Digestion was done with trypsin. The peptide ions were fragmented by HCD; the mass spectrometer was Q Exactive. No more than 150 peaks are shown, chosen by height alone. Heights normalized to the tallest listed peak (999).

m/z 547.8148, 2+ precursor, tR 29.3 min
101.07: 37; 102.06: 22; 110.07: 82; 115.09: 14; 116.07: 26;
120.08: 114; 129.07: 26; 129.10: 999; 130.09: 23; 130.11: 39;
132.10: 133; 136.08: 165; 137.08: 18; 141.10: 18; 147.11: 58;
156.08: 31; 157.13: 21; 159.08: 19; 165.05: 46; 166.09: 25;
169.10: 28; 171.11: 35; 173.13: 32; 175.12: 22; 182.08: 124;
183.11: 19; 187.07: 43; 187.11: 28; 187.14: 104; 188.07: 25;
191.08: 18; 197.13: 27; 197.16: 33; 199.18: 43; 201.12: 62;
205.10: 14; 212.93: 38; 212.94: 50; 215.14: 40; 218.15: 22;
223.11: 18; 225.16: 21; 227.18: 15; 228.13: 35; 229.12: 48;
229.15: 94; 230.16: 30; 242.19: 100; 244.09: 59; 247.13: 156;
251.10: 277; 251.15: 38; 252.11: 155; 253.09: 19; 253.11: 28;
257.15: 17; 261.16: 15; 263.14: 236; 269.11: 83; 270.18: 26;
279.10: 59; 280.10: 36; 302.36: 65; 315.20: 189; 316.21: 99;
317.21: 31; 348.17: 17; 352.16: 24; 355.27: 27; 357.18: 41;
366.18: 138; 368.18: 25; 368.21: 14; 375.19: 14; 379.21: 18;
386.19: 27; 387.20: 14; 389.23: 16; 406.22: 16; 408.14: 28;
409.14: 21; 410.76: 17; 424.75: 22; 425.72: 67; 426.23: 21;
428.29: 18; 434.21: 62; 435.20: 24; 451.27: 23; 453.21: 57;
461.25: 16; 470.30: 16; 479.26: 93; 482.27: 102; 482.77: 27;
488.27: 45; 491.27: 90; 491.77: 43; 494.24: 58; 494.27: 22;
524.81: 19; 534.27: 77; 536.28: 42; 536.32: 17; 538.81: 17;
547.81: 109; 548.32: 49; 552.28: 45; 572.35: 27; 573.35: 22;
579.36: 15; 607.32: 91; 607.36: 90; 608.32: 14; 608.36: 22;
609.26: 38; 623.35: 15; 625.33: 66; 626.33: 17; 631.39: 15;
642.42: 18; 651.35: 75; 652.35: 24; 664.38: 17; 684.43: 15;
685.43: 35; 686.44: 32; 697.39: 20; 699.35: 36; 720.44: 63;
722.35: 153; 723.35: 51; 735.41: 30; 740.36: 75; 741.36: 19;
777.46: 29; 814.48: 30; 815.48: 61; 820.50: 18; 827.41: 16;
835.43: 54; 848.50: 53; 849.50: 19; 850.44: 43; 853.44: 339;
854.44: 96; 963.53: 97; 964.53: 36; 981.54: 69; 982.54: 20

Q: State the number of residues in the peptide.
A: It has 10 residues.

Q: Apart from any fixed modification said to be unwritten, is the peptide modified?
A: No, none to report.

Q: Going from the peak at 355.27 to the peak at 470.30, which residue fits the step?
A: The spacing of 115.03 matches aspartate (D), whose residue mass is 115.03.

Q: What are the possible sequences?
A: LKLDHLGADL (confidence 99%)

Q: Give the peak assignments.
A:
* 853.44 = y8+
* 247.13 = y2+
* 722.35 = y7-H2O+
* 366.18 = internal LDH
* 132.10 = y1+
* 547.81 = precursor++
* 482.27 = b9++
* 242.19 = b2+
* 963.53 = b9+
* 854.44 = y8+ M+1
* 479.26 = internal LDHL
* 607.32 = y6-H2O+
* 607.36 = b5+
* 491.27 = y9++
* 110.07 = immonium H
* 740.36 = y7+
* 981.54 = y9+
* 625.33 = y6+
* 720.44 = b6+
* 244.09 = internal GAD
* 835.43 = y8-H2O+
* 848.50 = b8+
* 723.35 = y7-H2O+ M+1
* 548.32 = precursor++ M+1
* 229.12 = y2-H2O+
* 488.27 = y5+
* 491.77 = y9++ M+1
* 357.18 = y4-H2O+
* 964.53 = b9+ M+1
* 777.46 = b7+
* 482.77 = b9++ M+1
* 355.27 = b3+
* 608.36 = b5+ M+1
* 424.75 = b8++
* 494.27 = internal KLDH
* 225.16 = b2-NH3+
* 982.54 = y9+ M+1
* 741.36 = y7+ M+1
* 849.50 = b8+ M+1
* 820.50 = a8+
* 379.21 = internal HLGA
* 538.81 = precursor-H2O++
* 626.33 = y6+ M+1
* 389.23 = b7++
* 470.30 = b4+
* 579.36 = a5+
* 608.32 = y6-H2O+ M+1
* 375.19 = y4+

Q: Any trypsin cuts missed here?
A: Yes: after K2 (1 in all).

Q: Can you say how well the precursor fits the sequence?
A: The expected m/z is 547.8139, making the error +1.7 ppm.

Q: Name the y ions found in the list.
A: y1, y2, y4, y5, y6, y7, y8 and y9.